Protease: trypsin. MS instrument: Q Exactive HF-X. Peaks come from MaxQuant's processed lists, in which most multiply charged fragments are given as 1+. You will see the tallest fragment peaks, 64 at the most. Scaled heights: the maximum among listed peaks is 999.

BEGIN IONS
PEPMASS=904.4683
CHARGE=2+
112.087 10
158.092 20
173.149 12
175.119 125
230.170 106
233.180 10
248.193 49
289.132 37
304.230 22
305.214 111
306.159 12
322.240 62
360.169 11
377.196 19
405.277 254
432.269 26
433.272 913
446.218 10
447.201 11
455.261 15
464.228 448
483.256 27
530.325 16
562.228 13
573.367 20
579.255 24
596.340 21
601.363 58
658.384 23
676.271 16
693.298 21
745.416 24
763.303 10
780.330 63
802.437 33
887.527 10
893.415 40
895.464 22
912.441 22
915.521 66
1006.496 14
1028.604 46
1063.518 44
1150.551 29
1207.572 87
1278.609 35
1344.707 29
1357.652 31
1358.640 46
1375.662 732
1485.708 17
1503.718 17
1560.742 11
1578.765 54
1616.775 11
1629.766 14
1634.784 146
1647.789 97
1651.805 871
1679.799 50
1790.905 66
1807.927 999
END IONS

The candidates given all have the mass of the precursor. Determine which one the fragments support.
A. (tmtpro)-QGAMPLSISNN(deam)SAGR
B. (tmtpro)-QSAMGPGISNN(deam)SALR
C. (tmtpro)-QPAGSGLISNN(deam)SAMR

Candidate C: (tmtpro)-QPAGSGLISNN(deam)SAMR.

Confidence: 0.99
Fragment matches:
175.12	y1
306.16	y2
377.20	y3
464.23	y4
579.26	y5
693.30	y6
780.33	y7
893.42	y8
1006.50	y9
1063.52	y10
1150.55	y11
1207.57	y12
1278.61	y13
1375.66	y14
433.27	b1
530.33	b2
601.36	b3
658.38	b4
745.42	b5
802.44	b6
915.52	b7
1028.60	b8
1344.71	b11
158.09	y1-NH3
289.13	y2-NH3
360.17	y3-NH3
446.22	y4-H2O
447.20	y4-NH3
562.23	y5-NH3
676.27	y6-NH3
763.30	y7-NH3
1357.65	y14-H2O
1358.64	y14-NH3
405.28	a1
573.37	a3
887.53	a7
895.46	prec-H2O++
1807.93	prec
483.26	int PAGSGL
112.09	Imm-R-NH3
305.21	tag ion